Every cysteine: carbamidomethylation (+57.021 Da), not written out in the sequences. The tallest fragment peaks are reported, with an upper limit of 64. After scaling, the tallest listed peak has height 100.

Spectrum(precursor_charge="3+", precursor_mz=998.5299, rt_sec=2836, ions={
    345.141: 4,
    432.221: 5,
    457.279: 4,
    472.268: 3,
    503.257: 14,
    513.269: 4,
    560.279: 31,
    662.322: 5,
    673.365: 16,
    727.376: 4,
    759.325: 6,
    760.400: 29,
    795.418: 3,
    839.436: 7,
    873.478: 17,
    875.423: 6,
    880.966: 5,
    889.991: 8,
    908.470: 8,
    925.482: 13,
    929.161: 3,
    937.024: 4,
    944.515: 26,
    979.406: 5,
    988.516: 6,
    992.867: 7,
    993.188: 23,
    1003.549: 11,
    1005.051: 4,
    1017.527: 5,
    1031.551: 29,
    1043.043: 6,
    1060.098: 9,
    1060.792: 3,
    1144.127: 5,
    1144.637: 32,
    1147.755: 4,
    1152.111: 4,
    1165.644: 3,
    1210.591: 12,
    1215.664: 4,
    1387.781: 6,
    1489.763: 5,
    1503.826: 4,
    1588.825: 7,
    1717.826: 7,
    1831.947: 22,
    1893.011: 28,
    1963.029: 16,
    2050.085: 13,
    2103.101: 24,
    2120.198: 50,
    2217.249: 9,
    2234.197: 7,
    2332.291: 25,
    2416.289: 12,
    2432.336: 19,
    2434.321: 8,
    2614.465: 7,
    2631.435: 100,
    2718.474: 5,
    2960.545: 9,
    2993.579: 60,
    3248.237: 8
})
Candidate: unidentified

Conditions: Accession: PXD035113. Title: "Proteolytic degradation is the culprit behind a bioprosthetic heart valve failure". Sample organism: Homo sapiens. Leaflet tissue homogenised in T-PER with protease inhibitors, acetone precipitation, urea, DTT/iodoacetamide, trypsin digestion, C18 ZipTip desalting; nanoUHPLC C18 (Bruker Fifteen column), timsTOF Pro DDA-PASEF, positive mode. Digestion of the proteins employed trypsin.